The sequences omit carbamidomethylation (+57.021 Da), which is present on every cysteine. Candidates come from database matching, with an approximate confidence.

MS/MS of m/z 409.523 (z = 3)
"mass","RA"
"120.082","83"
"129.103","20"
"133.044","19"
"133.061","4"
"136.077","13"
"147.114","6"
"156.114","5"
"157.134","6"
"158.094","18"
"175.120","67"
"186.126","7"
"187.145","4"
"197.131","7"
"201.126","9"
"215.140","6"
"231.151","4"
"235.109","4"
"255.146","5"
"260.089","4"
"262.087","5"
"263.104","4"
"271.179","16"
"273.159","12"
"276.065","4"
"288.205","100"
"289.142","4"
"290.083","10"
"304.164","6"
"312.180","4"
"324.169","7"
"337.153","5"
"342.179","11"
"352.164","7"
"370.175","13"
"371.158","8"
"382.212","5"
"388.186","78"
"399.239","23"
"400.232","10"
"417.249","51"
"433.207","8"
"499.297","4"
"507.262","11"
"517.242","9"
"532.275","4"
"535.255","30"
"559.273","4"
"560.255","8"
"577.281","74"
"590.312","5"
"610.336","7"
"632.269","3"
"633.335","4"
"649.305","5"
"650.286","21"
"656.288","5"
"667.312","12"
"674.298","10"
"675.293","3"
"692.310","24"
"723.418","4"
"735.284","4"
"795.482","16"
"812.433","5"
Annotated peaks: 175.120 -> y(1), 288.205 -> y(2), 417.249 -> y(3), 577.281 -> y(4), 289.142 -> y(4)^2, 692.310 -> y(5), 186.126 -> b(2), 273.159 -> b(3), 388.186 -> b(4), 535.255 -> b(5), 650.286 -> b(6), 158.094 -> y(1)-NH3, 271.179 -> y(2)-NH3, 399.239 -> y(3)-H2O, 559.273 -> y(4)-H2O, 560.255 -> y(4)-NH3, 674.298 -> y(5)-H2O, 255.146 -> b(3)-H2O, 370.175 -> b(4)-H2O, 371.158 -> b(4)-NH3, 517.242 -> b(5)-H2O, 632.269 -> b(6)-H2O, 507.262 -> a(5), 235.109 -> int. DF-CO, 260.089 -> int. GSD, 262.087 -> int. CE-CO, 263.104 -> int. DF, 276.065 -> int. DC, 290.083 -> int. CE, 120.082 -> imm. F, 133.044 -> imm. C(cam)
Likeliest peptide: KGSDFDCELR
Confidence: confident
PTMs: only the fixed ones; Monoisotopic mass: 1225.5397 Da; Explained intensity: 77%; Protein match: Heterogeneous nuclear ribonucleoprotein K (HNRNPK, P61978); Residues: 139-148; Species: Homo sapiens; Peptide ends: one end was not made by the enzyme; Residues the ladder does not order: K1-G2

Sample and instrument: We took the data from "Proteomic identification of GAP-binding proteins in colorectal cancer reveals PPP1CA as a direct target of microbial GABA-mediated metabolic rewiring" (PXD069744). Species of origin: Homo sapiens. Sample details: strain: RKO; material: cell lysate; health: colorectal cancer; treatment: glyceraldehyde 3-phosphate. Enzymatic digestion was performed using trypsin. Acquisition details: instrument Orbitrap Fusion Lumos, fragmentation HCD.